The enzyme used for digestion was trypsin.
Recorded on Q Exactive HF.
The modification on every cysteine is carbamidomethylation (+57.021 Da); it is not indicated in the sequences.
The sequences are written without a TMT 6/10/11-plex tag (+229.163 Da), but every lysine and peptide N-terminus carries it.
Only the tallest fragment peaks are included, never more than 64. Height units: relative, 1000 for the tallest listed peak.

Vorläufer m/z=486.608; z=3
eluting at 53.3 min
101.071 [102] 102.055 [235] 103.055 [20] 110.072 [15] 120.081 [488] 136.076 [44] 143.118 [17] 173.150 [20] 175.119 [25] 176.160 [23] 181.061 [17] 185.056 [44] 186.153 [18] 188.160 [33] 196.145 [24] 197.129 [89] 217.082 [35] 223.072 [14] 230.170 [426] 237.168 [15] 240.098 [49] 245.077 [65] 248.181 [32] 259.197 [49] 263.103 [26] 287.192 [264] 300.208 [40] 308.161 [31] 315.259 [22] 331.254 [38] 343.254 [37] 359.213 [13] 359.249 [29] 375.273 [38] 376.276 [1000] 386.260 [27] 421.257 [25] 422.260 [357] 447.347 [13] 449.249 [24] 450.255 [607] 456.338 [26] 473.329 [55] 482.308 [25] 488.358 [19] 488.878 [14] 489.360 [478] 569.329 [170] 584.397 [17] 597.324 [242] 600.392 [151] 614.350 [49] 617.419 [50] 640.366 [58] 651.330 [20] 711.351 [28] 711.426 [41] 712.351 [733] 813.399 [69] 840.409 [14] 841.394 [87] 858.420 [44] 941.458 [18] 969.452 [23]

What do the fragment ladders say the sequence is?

Precursor m/z = 486.608, charge = 3+, neutral mass = 1456.802 Da.

From a start of water plus a proton (19.018), the y ions read from the C-terminal end:
y1 376.276: +357.258 = K(+229.16)
y2 489.360: +113.084 = L/I
y3 617.419: +128.059 = Q
Last y ion to whole peptide (MH+): 840.39 = a gap, left open

b fragments, read from the N-terminus, starting with one proton (1.007):
b1 287.192: +286.185 = G with the terminal +229.16
b2 450.255: +163.063 = Y
b3 597.324: +147.069 = F
b4 712.351: +115.027 = D
b5 841.394: +129.043 = E
b6 969.452: +128.058 = Q
Beyond the last b ion, up to the whole peptide (MH+, less water): 470.35 = a gap that could be K(+229.16) + L/I

Peptide match GYFDEQLK; calc. mass 1456.797 Da. The mass differences alone cannot distinguish L from I.

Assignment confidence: 99%
Explained peaks: 101.071 = imm(Q) | 102.055 = imm(E) | 120.081 = imm(F) | 136.076 = imm(Y) | 217.082 = internal DE-28 | 230.170 = tag ion | 245.077 = internal DE | 259.197 = a1 | 263.103 = internal FD | 287.192 = b1 | 359.249 = y1-17 | 376.276 = y1 | 422.260 = a2 | 450.255 = b2 | 489.360 = y2 | 569.329 = a3 | 597.324 = b3 | 600.392 = y3-17 | 617.419 = y3 | 712.351 = b4 | 813.399 = a5 | 841.394 = b5 | 941.458 = a6 | 969.452 = b6